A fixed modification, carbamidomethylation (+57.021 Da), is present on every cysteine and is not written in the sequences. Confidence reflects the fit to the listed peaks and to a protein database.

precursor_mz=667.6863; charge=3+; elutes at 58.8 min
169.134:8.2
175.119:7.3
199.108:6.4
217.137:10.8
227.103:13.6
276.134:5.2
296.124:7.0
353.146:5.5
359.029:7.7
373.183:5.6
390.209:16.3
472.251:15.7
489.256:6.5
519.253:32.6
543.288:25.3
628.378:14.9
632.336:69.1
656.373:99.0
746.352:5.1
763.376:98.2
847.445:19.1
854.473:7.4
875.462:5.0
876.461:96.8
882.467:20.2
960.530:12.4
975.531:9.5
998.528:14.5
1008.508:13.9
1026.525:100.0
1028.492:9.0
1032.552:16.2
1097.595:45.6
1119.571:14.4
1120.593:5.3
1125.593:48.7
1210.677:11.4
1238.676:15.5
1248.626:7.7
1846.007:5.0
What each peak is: 1026.525: b10, 656.373: b6, 763.376: y6, 876.461: y7, 632.336: y5, 1125.593: b11, 1097.595: a11, 519.253: y4, 543.288: b5, 882.467: b8, 390.209: y3, 1032.552: y9, 472.251: b4, 1238.676: b12, 628.378: a6, 998.528: a10, 1008.508: b10-H2O, 227.103: int PE, 1210.677: a12, 975.531: y8, 1248.626: y11, 854.473: a8, 175.119: y1, 199.108: int PE-CO, 373.183: y3-NH3, 746.352: y6-NH3
Proposed peptides:
  SRIDALPESGVLMLENTR 0.99
Molecular formula: C84H145N25O29S
Error: +0.5 ppm
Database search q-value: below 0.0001
Source protein: Phosphoglycerate kinase (pgk, A0A0B7GTT2)
Observed mass: 2000.037 Da

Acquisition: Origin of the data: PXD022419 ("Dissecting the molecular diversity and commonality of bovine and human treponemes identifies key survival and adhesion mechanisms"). Recorded for this sample: organism: Treponema phagedenis; material: cell pellet. The peptides result from digestion with trypsin. Acquisition was done on Q Exactive.